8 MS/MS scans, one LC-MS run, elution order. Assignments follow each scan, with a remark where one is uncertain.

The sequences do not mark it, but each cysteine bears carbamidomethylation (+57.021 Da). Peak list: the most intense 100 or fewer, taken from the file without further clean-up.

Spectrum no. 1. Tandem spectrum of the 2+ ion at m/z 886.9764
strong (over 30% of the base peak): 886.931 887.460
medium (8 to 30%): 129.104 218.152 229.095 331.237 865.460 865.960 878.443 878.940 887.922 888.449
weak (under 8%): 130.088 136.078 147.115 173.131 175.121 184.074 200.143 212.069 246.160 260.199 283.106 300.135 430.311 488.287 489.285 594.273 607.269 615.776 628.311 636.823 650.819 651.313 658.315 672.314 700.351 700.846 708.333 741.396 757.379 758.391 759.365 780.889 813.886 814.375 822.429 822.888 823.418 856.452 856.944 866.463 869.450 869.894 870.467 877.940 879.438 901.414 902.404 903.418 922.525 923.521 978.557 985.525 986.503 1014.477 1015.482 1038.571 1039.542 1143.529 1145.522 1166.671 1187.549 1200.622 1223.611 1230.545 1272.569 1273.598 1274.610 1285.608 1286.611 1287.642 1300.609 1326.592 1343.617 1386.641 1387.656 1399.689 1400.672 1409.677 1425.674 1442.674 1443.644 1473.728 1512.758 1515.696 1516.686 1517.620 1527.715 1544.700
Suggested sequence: LGETYK(+43.01)DHENIVIAK (60%)
Assignments:
147.115,y1
218.152,y2
331.237,y3
430.311,y4
923.521,y8
1038.571,y9
1230.545,b10
615.776,b10^2
1343.617,b11
672.314,b11^2
1442.674,b12
129.104,y1-18
130.088,y1-17
607.269,b10-17^2
1326.592,b11-17
1425.674,b12-17
877.940,precursor-18^2
878.443,precursor-17^2
136.078,immonium Y
878.940,precursor-17^2 13C
879.438,precursor-17^2 13C2

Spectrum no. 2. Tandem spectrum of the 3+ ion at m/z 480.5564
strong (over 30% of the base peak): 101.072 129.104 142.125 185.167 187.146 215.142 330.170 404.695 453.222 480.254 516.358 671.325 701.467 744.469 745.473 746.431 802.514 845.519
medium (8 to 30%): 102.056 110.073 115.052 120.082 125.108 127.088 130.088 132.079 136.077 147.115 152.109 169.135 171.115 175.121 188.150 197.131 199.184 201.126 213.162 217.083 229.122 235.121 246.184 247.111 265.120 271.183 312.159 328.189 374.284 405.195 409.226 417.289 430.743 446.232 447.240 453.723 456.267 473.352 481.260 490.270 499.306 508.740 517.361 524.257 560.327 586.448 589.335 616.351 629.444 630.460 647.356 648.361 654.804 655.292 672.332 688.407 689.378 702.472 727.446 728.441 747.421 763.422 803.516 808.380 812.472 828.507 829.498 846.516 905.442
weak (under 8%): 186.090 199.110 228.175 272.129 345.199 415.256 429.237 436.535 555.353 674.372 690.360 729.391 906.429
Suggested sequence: GGQYEPHFDFSR (99%)
Assignments:
175.121,y1
409.226,y3
524.257,y4
671.325,y5
808.380,y6
404.695,y6^2
905.442,y7
453.222,y7^2
115.052,b2
508.740,y8-18^2
101.072,immonium Q
102.056,immonium E
110.073,immonium H
120.082,immonium F
136.077,immonium Y
405.195,y6^2 13C
453.723,y7^2 13C
672.332,y5 13C

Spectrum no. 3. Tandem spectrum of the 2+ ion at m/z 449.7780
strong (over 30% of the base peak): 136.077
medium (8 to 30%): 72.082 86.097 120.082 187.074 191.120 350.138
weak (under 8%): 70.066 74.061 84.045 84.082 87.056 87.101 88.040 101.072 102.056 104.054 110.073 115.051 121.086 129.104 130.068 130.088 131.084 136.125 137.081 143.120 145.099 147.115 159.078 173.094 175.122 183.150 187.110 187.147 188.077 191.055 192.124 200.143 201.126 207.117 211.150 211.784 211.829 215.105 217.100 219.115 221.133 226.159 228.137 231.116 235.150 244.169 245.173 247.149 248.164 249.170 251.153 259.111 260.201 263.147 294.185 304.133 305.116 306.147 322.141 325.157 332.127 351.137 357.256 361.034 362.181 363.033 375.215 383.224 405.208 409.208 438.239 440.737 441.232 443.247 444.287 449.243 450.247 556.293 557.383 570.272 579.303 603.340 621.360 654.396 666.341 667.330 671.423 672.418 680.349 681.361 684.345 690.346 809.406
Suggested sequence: GGLNLSPLK (60%)
Assignments:
147.115,y1
260.201,y2
357.256,y3
444.287,y4
115.051,b2
228.137,b3
129.104,y1-18
130.088,y1-17
438.239,b5-17
87.056,a2
200.143,a3
70.066,immonium P
84.082,immonium K-17
86.097,immonium L/I
87.101,immonium L/I 13C

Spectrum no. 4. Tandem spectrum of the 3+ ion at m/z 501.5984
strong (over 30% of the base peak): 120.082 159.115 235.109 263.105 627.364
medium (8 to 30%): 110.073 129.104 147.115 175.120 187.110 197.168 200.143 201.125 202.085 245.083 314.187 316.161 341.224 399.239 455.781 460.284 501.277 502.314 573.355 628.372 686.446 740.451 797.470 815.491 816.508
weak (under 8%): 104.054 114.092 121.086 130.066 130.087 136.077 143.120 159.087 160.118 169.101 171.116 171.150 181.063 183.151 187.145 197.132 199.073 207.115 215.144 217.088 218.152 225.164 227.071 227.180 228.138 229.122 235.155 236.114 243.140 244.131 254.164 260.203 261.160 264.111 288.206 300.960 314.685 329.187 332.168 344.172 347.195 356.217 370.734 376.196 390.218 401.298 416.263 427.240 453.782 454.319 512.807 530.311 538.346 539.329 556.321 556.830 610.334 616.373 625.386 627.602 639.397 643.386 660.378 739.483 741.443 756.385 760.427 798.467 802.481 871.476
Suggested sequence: EDFSNLGTTHLLR (99%)
Assignments:
175.120,y1
288.206,y2
538.346,y4
639.397,y5
740.451,y6
370.734,y6^2
797.470,y7
399.239,y7^2
455.781,y8^2
512.807,y9^2
556.321,y10^2
245.083,b2
227.071,b2-18
217.088,a2
110.073,immonium H
120.082,immonium F
121.086,immonium F 13C
798.467,y7 13C

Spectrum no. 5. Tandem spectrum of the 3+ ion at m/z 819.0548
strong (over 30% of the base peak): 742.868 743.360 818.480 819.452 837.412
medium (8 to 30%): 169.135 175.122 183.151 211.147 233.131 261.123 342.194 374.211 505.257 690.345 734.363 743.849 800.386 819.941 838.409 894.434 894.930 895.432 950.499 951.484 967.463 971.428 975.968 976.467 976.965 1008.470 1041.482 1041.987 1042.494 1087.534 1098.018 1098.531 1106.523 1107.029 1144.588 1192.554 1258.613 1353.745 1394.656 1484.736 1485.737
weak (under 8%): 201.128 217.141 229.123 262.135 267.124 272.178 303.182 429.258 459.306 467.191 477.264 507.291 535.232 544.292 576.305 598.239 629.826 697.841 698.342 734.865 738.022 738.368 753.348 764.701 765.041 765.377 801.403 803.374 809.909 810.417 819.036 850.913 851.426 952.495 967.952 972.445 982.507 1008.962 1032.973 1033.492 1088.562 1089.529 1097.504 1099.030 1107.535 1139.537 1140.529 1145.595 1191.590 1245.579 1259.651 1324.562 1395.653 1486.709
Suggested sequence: YPIMYSTDPENGHIFNCIQR (99%)
Assignments:
175.122,y1
303.182,y2
576.305,y4
690.345,y5
837.412,y6
950.499,y7
544.292,y8^2
1144.588,y9
1258.613,y10
629.826,y10^2
1484.736,y12
742.868,y12^2
800.386,y13^2
850.913,y14^2
894.434,y15^2
975.968,y16^2
1041.482,y17^2
1098.018,y18^2
764.701,y19^3
261.123,b2
374.211,b3
505.257,b4
971.428,b8
734.363,y12-17^2
1032.973,y17-17^2
233.131,a2
535.232,internal PENGH
734.865,y12-17^2 13C
765.041,y19^3 13C
765.377,y19^3 13C2
838.409,y6 13C
894.930,y15^2 13C
895.432,y15^2 13C2
976.467,y16^2 13C
976.965,y16^2 13C2
1041.987,y17^2 13C
1042.494,y17^2 13C2
1145.595,y9 13C
1485.737,y12 13C

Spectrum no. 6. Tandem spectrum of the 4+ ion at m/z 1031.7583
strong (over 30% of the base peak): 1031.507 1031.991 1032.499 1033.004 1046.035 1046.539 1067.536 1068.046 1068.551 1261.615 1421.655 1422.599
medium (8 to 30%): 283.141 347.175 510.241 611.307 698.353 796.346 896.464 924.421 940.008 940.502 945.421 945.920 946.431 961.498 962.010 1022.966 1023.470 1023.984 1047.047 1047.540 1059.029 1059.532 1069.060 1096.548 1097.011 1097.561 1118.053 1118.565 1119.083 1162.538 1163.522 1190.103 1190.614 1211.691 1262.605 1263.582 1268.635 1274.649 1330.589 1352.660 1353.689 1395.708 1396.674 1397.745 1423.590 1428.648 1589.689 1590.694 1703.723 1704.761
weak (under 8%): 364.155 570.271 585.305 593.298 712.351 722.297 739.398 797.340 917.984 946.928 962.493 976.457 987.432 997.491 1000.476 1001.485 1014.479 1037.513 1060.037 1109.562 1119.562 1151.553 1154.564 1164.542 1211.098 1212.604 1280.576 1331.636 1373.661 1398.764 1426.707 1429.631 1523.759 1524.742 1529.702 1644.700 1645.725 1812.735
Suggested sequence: AFQYVETHGEVCPANWTPDSPTIKPSPAASK(+43.01)EYFQK (25%)
Assignments:
585.305,y4
1395.708,y12
698.353,y12^2
1523.759,y13
917.984,y16^2
961.498,y17^2
1067.536,y19^2
1118.053,y20^2
1211.098,y21^2
347.175,b3
510.241,b4
976.457,b8
1162.538,b10
1589.689,b14
1703.723,b15
945.421,b16^2
1096.548,y9-18
1059.029,y19-17^2
1109.562,y20-17^2
987.432,b17-17^2
283.141,internal PAN
570.271,internal PANWT
611.307,internal PDSPTI
945.920,b16^2 13C
1059.532,y19-17^2 13C
1060.037,y19-17^2 13C2
1068.046,y19^2 13C
1068.551,y19^2 13C2
1069.060,y19^2 13C3
1590.694,b14 13C

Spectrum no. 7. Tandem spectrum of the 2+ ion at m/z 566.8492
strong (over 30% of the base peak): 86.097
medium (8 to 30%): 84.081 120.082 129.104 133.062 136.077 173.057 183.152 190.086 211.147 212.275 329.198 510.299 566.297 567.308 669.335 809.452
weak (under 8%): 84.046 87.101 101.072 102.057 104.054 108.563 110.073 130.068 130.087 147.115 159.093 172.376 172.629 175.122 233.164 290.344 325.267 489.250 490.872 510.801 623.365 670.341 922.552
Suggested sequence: IPLWIYSLK (95%)
Assignments:
147.115,y1
623.365,y5
809.452,y6
922.552,y7
211.147,b2
510.299,b4
129.104,y1-18
130.087,y1-17
183.152,a2
84.081,immonium K-17
86.097,immonium L/I
136.077,immonium Y
159.093,immonium W
87.101,immonium L/I 13C

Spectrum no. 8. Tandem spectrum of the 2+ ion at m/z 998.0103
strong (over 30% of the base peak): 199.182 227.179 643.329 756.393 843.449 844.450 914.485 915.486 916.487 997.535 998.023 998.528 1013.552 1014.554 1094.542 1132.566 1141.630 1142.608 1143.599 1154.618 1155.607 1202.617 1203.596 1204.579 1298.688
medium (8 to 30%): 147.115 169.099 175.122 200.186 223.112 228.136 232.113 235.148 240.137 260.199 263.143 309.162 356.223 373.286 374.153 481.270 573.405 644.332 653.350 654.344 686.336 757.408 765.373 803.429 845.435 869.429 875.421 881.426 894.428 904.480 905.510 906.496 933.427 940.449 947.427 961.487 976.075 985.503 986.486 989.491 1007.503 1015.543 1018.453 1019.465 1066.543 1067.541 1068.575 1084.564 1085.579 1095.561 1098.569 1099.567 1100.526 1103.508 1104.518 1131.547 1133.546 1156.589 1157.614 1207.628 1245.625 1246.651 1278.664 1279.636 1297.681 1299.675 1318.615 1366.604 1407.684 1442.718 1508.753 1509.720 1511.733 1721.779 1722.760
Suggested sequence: CVNLTEALSLYEEQLGR (90%)
Assignments:
175.122,y1
894.428,y7
1007.503,y8
1094.542,y9
1207.628,y10
1278.664,y11
1407.684,y12
1508.753,y13
374.153,b3
232.113,a2
989.491,precursor-17^2

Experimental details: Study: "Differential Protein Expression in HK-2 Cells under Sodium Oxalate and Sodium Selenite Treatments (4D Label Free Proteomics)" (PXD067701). Organism of origin: Homo sapiens. Protein digestion was performed with trypsin. Fragmentation was carried out by HCD, with Q Exactive as the instrument.